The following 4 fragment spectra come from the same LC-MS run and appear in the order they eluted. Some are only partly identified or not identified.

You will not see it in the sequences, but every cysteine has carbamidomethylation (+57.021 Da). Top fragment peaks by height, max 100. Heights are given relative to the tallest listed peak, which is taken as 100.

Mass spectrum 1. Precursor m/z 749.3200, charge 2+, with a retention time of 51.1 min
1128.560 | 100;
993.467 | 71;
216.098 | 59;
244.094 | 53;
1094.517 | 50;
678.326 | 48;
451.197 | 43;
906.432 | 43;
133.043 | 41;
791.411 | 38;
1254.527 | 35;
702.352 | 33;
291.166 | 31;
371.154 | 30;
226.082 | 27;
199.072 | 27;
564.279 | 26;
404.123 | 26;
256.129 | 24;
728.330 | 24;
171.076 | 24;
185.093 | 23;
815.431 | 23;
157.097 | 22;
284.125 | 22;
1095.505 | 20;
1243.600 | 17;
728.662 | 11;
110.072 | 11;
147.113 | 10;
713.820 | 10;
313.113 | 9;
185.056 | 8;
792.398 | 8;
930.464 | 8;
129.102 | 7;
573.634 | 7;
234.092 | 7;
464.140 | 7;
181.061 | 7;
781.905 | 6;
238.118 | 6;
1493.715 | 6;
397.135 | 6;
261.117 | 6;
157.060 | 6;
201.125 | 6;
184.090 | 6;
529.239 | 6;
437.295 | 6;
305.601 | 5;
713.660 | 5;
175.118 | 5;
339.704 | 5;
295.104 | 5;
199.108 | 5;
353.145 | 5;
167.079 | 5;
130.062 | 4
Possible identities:
1. NECTSDINLCGSK 0.99
Mods: only the fixed ones | Elemental formula: C57H96N18O25S2 | Species: Homo sapiens
Matched peaks: y1 = 147.113 | y3 = 291.166 | y4 = 451.197 | y5 = 564.279 | y6 = 678.326 | y7 = 791.411 | y8 = 906.432 | y9 = 993.467 | y10 = 1094.517 | y11 = 1254.527 | b2 = 244.094 | b3 = 404.123 | y1-H2O = 129.102 | b2-H2O = 226.082 | a2 = 216.098 | Imm-C(cam) = 133.043

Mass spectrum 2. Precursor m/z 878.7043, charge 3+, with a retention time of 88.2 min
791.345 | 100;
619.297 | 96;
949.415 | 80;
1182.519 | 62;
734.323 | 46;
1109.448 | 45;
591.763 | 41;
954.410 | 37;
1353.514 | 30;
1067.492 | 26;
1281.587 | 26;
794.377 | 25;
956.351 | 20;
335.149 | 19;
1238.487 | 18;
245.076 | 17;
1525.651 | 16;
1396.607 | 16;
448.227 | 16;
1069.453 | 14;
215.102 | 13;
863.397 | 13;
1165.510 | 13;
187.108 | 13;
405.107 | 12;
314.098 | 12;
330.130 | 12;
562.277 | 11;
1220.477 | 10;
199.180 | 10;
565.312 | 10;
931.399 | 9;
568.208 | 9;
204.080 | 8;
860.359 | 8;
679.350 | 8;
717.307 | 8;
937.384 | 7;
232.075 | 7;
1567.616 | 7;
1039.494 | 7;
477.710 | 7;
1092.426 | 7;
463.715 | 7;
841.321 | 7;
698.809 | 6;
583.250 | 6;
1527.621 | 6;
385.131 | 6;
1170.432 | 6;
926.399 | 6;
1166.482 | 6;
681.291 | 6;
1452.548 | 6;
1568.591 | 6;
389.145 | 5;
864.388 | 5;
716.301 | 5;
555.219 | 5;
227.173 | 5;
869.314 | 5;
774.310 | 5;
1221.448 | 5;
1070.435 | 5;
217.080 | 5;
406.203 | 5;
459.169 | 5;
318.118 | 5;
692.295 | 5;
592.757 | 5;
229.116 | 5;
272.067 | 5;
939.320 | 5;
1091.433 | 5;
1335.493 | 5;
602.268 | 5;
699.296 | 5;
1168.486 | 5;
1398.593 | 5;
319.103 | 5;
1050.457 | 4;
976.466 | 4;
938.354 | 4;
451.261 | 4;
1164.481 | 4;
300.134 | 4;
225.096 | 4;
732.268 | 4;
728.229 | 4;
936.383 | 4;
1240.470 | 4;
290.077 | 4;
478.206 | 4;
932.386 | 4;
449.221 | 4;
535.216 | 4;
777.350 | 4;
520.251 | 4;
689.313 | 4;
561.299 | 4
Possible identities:
1. ILSHNNDCIDVDECASGN[+0.9840]GNLCR 0.99
Mods: deamidation on N18 | Elemental formula: C102H164N34O42S3 | Species: Homo sapiens
Matched peaks: y2 = 335.149 | y4 = 562.277 | y5 = 619.297 | y6 = 734.323 | y7 = 791.345 | y9 = 949.415 | y10 = 1109.448 | y10(2+) = 555.219 | y11 = 1238.487 | y12 = 1353.514 | y14 = 1567.616 | y19(2+) = 1092.426 | b2 = 227.173 | b4 = 451.261 | b5 = 565.312 | b6 = 679.350 | b7 = 794.377 | b8 = 954.410 | b8(2+) = 477.710 | b9 = 1067.492 | b10 = 1182.519 | b10(2+) = 591.763 | b11 = 1281.587 | b12 = 1396.607 | b12(2+) = 698.809 | b13 = 1525.651 | y2-NH3 = 318.118 | y5-NH3 = 602.268 | y7-NH3 = 774.310 | y8-H2O = 860.359 | y9-H2O = 931.399 | y9-NH3 = 932.386 | y10-H2O = 1091.433 | y11-H2O = 1220.477 | y11-NH3 = 1221.448 | y12-H2O = 1335.493 | b7-NH3 = 777.350 | b8-NH3 = 937.384 | b9-NH3 = 1050.457 | b10-NH3(2+) = 583.250 | a2 = 199.180 | a9 = 1039.494 | int DV-CO = 187.108 | int CA-CO = 204.080 | int DV = 215.102 | int DE-CO = 217.080 | int SH = 225.096 | int ID = 229.116 | int CA = 232.075 | int DE = 245.076 | int DVD = 330.130 | int DCI = 389.145 | int DEC = 405.107 | int DVDE = 459.169

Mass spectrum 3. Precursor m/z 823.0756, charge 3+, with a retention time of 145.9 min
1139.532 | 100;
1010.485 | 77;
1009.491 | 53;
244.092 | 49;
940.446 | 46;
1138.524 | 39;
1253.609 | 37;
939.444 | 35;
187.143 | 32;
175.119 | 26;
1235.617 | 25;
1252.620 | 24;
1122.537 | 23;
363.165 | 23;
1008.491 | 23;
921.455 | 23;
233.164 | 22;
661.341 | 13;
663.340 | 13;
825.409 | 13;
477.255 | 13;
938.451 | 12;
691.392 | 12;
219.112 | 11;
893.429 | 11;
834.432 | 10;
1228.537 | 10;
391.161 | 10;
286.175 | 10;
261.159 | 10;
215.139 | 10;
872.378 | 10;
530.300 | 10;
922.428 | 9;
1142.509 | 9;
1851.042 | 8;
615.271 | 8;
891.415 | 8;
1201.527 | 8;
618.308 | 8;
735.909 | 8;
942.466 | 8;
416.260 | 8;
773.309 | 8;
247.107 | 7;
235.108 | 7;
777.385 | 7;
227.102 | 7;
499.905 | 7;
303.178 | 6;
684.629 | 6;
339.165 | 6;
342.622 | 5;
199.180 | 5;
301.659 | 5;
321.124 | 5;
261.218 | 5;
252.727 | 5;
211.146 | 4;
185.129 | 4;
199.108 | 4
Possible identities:
1. [+42.0106]-SLPGSITKAGDFLEANYMNLQR 0.90
Mods: acetylation on the N-terminus | Elemental formula: C108H171N29O35S | Species: Homo sapiens
Matched peaks: y1 = 175.119 | y2 = 303.178 | y3 = 416.260 | y4 = 530.300 | y5 = 661.341 | y7 = 938.451 | y8 = 1009.491 | y9 = 1138.524 | a2 = 215.139

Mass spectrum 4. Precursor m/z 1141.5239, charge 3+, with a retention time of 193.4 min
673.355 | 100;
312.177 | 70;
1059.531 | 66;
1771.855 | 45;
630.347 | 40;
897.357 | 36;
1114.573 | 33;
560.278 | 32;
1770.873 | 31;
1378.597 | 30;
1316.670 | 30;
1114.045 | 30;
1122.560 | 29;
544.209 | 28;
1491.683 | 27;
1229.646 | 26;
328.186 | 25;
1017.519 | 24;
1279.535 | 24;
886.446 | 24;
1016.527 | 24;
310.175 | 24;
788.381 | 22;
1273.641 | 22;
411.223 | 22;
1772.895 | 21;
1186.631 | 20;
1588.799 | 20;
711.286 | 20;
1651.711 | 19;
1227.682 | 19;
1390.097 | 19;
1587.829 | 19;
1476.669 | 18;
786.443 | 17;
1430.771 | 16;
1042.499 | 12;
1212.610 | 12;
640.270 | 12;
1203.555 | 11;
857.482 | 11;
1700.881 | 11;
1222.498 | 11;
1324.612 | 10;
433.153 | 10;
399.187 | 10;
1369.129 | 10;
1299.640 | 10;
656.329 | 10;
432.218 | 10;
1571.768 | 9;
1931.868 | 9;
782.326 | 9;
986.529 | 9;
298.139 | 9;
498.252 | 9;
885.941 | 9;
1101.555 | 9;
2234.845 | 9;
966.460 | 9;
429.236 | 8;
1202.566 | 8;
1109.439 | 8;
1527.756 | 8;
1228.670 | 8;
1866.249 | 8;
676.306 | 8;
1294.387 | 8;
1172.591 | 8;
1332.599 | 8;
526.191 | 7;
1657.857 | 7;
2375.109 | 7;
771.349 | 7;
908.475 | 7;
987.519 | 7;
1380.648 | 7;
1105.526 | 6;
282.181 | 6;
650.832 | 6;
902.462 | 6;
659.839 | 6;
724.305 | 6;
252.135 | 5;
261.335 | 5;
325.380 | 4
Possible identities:
1. DAGGCLHADPDLGVLCPTGCQ[+0.9840]LQEALLQQER 0.65
2. DAGGCLHADPDLGVLCPTGCQLQEALLQQER picked at isotope +1 0.20
Either deamidation, or the instrument picked a heavier isotope.
Species: Homo sapiens
Matched peaks (top candidate): y3 = 432.218 | y4 = 560.278 | y5 = 673.355 | y6 = 786.443 | y7 = 857.482 | y8 = 986.529 | y9 = 1114.573 | y10 = 1227.682 | y15 = 1771.855 | y15(2+) = 886.446 | y16 = 1931.868 | y16(2+) = 966.460 | b7 = 711.286 | b8 = 782.326 | b9 = 897.357 | b11 = 1109.439 | b12 = 1222.498 | b13 = 1279.535 | b13(2+) = 640.270 | b14 = 1378.597 | b15 = 1491.683 | b16 = 1651.711 | y5-NH3 = 656.329 | y5-H2O(2+) = 328.186

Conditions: Sample: Homo sapiens. Ion dissociation was performed by HCD.